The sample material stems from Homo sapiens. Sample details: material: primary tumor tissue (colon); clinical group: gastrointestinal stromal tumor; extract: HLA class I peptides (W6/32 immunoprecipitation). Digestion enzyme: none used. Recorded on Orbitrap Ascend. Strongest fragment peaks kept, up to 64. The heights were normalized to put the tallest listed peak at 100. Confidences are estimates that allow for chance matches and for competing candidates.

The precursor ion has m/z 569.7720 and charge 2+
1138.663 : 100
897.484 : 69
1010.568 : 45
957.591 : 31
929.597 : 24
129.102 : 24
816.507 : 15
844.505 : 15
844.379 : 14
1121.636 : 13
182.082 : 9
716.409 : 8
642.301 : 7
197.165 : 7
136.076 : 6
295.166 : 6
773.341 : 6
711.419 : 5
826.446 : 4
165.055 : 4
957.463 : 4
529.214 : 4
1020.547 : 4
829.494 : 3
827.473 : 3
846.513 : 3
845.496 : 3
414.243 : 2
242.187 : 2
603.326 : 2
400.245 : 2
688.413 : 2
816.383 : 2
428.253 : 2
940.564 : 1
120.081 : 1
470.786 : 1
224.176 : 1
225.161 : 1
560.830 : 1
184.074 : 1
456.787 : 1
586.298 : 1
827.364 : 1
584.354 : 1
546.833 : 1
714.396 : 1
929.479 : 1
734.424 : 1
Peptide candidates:
1. HYNNIMALY [0.90]
Molecular formula: C52H75N13O14S | Theoretical neutral mass: 1137.5277 Da | Error: +1.5 ppm | Intensity explained: 12% | Bonds covered: 5 of 8 | From protein: DNA damage-binding protein 1 (DDB1, Q16531) | Location: 905-913 | Measured neutral mass: 1137.529 Da | Order not fixed by the main ion series: H1-N4
Peak labels:
844.379: b7
182.082: y1
642.301: b5
136.076: imm Y
295.166: y2
773.341: b6
957.463: b8
529.214: b4
816.383: a7
Looks chimeric with: KIADRFLLY/2 at m/z 569.84, with b2 242.187, b4 428.253, b5 584.354, y5 711.419, y6 826.446, b7 844.505, y7 897.484, b8 957.591, y8 1010.568